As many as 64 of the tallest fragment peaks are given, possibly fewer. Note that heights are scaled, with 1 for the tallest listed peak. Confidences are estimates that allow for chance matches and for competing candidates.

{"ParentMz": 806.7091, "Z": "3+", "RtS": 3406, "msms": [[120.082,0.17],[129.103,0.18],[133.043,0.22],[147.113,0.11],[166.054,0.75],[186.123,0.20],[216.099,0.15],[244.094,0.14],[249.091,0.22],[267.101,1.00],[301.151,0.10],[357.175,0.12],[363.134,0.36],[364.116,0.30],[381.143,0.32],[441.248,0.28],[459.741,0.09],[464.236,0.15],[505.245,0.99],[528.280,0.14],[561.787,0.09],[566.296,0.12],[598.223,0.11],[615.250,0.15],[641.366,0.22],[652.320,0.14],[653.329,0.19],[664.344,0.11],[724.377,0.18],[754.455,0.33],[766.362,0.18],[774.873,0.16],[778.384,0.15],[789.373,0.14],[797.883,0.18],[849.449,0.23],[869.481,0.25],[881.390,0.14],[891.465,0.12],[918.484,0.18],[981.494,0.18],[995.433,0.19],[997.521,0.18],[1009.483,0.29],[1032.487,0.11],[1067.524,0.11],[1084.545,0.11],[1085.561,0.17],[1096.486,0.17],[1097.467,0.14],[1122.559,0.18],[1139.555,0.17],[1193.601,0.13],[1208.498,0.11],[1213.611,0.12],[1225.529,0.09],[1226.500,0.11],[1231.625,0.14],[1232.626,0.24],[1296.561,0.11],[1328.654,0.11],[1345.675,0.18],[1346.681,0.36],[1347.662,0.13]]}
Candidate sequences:
- IN[Deamidated]THVSPVC[Carbamidomethyl]LAETNDNFP[Oxidation]GGMK (0.55)
- IN[Deamidated]THVSPVC[Carbamidomethyl]LAETNDNFPGGM[Oxidation]K (0.40)
Precursor neutral mass: 2417.105 Da
Annotated peaks for the leading candidate:
  147.113 y1
  505.245 y5
  652.320 y6
  766.362 y7
  881.390 y8
  995.433 y9
  1096.486 y10
  1225.529 y11
  1296.561 y12
  566.296 b5
  653.329 b6
  849.449 b8
  1009.483 b9
  1122.559 b10
  561.787 b10++
  1193.601 b11
  129.103 y1-H2O
  1208.498 y11-NH3
  981.494 a9
  120.082 imm F
  133.043 imm C(cam)

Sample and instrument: The sample derives from Danio rerio. Experimental condition: material: gastrointestinal tract. The proteins had been digested by trypsin. Instrument: Q Exactive HF (fragmentation by HCD).